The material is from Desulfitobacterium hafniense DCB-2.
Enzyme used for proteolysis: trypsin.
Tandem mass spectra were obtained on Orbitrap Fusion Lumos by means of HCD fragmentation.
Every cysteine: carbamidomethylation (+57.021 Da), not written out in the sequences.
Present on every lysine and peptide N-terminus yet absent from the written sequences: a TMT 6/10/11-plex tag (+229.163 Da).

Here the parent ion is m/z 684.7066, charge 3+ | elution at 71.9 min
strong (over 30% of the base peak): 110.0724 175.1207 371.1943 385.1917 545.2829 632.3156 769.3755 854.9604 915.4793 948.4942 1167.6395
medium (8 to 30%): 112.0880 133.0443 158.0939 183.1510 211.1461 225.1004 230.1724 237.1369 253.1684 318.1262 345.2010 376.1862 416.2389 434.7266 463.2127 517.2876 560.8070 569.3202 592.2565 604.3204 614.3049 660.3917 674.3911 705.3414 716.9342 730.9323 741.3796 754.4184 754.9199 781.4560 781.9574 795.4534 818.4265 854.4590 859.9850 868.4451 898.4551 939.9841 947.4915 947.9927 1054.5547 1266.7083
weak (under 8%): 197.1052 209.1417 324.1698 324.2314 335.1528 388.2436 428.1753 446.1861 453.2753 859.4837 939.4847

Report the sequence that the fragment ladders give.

Precursor (3+) at m/z 684.7066: neutral mass 2051.098 Da.

y series (read from the C-terminus; start 19.018, water plus a proton):
y1 175.1207: +156.1029 = R
y2 335.1528: +160.0321 = C(+57.02)
y3 463.2127: +128.0599 = Q
y4 592.2565: +129.0438 = E
y5 705.3414: +113.0849 = L/I
y6 818.4265: +113.0851 = L/I
y7 915.4793: +97.0528 = P
Subtracting the last y ion from MH+: 1136.63 = a stretch that the mass alone does not identify

b ladder (N-terminus first), start = proton (1.007):
b1 345.2010: +344.1937 = D with the terminal +229.16
b2 416.2389: +71.0379 = A
b3 545.2829: +129.0440 = E
b4 632.3156: +87.0327 = S
b5 769.3755: +137.0599 = H
b6 868.4451: +99.0696 = V

The complement of y 915.4793 lies 269.19 from b 868.4451: a gap that may be L/I + R (this step gives no order)

So far the sequence reads DAESHV[gap 269.19]PLLEQCR, with masses in place of the unread parts. L = Leu or Ile.

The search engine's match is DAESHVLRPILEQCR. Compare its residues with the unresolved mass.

269.19: LR, 269.185 by calculation
Its calculated mass is 2051.078 Da, and the precursor gives 2051.098.

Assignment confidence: 0.99
Interpreted peaks:
175.1207 y1+
335.1528 y2+
463.2127 y3+
592.2565 y4+
705.3414 y5+
818.4265 y6+
915.4793 y7+
754.4184 y12++
854.4590 y14++
345.2010 b1+
416.2389 b2+
545.2829 b3+
632.3156 b4+
769.3755 b5+
385.1917 b5++
868.4451 b6+
434.7266 b6++
569.3202 b8++
674.3911 b10++
730.9323 b11++
795.4534 b12++
859.4837 b13++
158.0939 y1-NH3+
318.1262 y2-NH3+
446.1861 y3-NH3+
898.4551 y7-NH3+
1054.5547 y8-NH3+
1167.6395 y9-NH3+
1266.7083 y10-NH3+
614.3049 b4-H2O+
376.1862 b5-H2O++
560.8070 b8-NH3++
388.2436 a2+
517.2876 a3+
604.3204 a4+
741.3796 a5+
183.1510 PI-CO internal
197.1052 SH-CO internal
209.1417 HV-CO internal
211.1461 PI internal
225.1004 SH internal
237.1369 HV internal
324.1698 SHV internal
324.2314 PIL internal
371.1943 LEQ internal
453.2753 PILE internal
110.0724 Imm-H
112.0880 Imm-R-NH3
133.0443 Imm-C(cam)
230.1724 whole tag
754.9199 y12++ isotope
854.9604 y14++ isotope
859.9850 b13++ isotope